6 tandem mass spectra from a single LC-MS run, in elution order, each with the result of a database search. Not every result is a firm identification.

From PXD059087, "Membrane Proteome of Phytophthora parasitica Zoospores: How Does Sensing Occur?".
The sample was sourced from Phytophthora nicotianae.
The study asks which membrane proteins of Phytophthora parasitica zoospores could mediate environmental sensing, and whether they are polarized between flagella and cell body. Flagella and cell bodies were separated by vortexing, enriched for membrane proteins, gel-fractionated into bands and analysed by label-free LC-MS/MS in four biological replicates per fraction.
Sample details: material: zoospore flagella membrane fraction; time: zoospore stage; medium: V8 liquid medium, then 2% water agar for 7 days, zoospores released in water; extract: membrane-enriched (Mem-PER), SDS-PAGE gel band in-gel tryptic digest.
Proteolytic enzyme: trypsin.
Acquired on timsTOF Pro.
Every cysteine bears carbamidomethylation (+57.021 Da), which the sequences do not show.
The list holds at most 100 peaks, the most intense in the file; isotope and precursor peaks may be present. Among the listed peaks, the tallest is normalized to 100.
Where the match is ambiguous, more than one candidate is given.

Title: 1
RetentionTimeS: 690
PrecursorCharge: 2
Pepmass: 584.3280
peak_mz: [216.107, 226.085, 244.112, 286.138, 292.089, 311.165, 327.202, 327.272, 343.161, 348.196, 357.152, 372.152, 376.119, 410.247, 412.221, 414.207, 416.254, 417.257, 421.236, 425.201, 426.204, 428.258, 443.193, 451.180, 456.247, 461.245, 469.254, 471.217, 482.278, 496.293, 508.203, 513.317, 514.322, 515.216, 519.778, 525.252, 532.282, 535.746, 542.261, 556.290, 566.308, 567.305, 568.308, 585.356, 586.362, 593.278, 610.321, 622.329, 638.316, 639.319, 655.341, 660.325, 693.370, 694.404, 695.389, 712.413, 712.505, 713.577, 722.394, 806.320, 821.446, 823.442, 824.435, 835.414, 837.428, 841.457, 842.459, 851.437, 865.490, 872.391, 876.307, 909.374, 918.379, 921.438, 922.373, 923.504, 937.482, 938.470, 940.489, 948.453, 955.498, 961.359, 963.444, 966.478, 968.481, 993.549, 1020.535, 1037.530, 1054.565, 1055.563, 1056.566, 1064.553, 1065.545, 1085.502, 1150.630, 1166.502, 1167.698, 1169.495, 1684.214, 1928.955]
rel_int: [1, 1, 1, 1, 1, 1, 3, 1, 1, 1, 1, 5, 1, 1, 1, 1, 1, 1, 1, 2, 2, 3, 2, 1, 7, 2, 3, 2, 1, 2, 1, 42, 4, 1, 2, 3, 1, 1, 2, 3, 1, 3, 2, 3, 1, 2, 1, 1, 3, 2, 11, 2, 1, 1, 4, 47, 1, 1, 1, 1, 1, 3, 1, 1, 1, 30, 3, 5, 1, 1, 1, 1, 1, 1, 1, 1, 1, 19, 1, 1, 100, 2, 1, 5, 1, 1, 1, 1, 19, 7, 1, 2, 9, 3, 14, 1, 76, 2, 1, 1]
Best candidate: no confident match

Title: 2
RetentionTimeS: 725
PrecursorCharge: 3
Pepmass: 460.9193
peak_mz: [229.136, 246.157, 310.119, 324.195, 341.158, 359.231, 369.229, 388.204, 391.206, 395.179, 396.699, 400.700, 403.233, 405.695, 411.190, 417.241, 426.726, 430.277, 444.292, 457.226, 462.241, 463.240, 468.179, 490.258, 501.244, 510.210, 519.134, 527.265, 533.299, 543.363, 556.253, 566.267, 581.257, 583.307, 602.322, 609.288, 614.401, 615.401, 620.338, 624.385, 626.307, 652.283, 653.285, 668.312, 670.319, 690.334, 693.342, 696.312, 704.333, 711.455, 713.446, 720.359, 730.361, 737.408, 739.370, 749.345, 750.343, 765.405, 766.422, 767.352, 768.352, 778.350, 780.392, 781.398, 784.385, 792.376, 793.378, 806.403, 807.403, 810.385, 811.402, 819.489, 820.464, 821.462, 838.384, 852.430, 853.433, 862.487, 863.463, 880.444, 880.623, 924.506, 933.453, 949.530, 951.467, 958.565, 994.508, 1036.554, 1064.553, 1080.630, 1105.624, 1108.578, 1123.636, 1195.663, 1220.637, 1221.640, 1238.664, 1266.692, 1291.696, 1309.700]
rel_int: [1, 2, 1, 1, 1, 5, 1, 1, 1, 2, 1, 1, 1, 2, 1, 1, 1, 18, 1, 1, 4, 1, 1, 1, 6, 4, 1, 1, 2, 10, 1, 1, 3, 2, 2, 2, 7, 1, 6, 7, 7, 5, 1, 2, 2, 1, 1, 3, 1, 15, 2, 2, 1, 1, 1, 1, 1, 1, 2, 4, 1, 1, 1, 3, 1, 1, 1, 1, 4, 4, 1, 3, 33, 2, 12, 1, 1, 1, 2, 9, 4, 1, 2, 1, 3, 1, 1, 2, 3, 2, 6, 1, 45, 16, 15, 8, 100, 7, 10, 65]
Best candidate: none found

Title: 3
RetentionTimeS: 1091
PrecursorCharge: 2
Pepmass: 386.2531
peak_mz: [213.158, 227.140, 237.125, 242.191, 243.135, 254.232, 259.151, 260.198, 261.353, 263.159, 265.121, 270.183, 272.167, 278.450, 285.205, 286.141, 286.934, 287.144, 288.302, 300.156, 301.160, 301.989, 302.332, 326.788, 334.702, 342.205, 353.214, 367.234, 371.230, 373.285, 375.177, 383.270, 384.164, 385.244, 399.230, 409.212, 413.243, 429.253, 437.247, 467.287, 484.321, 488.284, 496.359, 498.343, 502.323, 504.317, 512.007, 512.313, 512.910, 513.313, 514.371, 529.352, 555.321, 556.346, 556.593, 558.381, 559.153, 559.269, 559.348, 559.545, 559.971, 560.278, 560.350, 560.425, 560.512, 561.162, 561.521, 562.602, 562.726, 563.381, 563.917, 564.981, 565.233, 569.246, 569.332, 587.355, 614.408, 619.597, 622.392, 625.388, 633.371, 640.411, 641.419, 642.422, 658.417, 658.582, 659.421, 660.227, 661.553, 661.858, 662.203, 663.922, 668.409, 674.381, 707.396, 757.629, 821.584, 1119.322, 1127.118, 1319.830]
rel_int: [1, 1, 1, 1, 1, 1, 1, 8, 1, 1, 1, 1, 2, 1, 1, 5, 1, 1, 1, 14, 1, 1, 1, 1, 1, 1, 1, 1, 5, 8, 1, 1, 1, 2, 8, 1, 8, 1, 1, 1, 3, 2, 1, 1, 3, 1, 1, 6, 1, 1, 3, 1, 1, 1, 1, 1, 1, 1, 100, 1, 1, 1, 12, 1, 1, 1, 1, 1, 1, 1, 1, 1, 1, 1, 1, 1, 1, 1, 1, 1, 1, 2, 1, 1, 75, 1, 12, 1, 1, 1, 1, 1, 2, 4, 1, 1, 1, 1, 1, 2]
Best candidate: LVGEIIK (90%)
Calculated mass: 770.4902 Da
Annotated peaks: 213.158 (b2+); 242.191 (a3+); 243.135 (int(EI)); 260.198 (y2+); 270.183 (b3+); 286.141 (int(VGE)); 287.144 (int(VGE) 13C); 300.156 (int(GEI)); 301.160 (int(GEI) 13C); 371.230 (a4+); 373.285 (y3+); 399.230 (b4+); 413.243 (int(GEII)); 484.321 (y4-H2O+); 502.323 (y4+); 512.313 (b5+); 513.313 (b5+ 13C); 559.348 (y5+); 625.388 (b6+); 640.411 (y6-H2O+); 641.419 (y6-H2O+ 13C); 642.422 (y6-H2O+ 13C2); 658.417 (y6+); 659.421 (y6+ 13C)

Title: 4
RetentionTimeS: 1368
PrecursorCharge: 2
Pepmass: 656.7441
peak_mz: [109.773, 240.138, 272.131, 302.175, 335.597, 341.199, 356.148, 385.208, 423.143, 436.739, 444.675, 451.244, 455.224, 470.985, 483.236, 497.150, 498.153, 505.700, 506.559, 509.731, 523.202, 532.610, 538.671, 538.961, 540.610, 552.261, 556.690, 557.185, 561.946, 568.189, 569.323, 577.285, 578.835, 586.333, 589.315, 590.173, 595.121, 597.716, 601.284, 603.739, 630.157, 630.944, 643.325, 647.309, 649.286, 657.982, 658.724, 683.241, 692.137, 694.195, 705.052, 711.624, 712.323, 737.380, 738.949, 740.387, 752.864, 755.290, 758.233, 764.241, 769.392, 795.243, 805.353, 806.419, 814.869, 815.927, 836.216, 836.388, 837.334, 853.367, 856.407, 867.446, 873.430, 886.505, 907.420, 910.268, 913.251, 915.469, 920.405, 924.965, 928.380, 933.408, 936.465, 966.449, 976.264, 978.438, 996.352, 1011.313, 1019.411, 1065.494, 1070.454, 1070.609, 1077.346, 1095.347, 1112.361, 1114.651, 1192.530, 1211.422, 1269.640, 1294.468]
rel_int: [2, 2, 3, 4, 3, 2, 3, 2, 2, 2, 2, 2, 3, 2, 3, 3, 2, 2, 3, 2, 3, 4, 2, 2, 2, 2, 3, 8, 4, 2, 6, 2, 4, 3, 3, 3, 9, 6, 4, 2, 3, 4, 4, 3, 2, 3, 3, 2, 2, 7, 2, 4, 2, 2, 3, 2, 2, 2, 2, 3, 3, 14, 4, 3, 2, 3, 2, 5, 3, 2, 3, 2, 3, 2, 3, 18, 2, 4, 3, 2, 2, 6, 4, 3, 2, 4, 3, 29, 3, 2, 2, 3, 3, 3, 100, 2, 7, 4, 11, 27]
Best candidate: no reliable match

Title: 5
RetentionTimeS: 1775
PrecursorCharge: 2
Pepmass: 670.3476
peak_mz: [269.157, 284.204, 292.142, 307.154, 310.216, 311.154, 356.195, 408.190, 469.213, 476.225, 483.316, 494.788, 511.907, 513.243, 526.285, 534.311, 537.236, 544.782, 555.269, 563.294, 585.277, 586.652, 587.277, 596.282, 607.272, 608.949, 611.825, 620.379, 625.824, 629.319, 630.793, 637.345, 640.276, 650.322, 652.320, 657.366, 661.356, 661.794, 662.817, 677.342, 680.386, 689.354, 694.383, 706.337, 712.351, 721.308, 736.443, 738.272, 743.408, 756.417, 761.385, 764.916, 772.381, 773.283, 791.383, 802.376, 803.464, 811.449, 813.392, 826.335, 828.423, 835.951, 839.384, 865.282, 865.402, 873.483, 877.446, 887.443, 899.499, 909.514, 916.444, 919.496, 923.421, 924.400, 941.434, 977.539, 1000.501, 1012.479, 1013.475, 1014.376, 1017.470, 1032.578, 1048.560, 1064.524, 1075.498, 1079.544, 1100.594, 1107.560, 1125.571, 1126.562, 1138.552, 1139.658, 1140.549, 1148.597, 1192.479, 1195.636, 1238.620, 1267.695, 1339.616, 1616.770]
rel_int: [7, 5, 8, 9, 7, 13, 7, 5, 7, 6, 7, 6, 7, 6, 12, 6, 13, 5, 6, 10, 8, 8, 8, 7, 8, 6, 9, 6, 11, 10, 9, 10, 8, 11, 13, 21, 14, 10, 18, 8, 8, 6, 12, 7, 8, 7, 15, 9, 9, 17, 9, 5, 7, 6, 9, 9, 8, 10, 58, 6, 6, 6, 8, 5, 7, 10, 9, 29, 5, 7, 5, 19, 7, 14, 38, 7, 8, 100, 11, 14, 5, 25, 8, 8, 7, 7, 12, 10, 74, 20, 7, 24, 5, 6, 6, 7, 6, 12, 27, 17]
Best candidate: TLIAQYLETCK (95%)
Calculated mass: 1338.6853 Da
Annotated peaks: 310.216 (b3-H2O+); 408.190 (y3+); 537.236 (y4+); 563.294 (y9++); 650.322 (y5+); 661.356 (precursor-H2O++); 803.464 (b7+); 813.392 (y6+); 923.421 (y7-H2O+); 924.400 (y7-NH3+); 941.434 (y7+); 1012.479 (y8+); 1013.475 (y8+ 13C); 1107.560 (y9-H2O+); 1125.571 (y9+)

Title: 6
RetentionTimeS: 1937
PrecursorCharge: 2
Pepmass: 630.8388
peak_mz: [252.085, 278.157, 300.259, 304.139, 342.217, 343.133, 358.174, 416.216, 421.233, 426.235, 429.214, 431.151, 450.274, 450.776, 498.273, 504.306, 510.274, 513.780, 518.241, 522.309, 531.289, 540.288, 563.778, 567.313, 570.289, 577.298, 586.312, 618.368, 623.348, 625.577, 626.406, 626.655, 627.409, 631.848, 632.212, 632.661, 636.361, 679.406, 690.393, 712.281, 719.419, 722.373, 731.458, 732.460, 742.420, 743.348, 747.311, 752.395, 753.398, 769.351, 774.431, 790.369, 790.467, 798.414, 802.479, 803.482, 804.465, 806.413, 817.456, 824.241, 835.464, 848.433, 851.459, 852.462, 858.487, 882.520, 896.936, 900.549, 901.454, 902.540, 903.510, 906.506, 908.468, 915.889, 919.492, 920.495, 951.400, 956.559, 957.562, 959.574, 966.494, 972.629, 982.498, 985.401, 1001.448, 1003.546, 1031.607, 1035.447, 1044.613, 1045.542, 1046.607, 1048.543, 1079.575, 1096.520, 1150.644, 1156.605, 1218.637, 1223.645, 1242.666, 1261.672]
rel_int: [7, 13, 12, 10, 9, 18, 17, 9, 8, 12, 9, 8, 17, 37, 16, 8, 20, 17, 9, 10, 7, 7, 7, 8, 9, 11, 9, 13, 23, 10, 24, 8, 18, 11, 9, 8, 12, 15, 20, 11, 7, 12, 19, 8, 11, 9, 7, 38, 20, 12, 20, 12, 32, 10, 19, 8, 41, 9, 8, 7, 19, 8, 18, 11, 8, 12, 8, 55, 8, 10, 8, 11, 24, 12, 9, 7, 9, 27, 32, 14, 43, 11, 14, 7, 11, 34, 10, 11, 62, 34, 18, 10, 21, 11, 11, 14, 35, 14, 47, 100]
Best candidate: not identified
Some peaks fit a peptide that may have been co-isolated: NADGVLLGFPTR, 2+, precursor 630.34. Ions: 570.289 (b6+); 690.393 (y6+); 803.482 (y7+); 902.540 (y8+); 959.574 (y9+)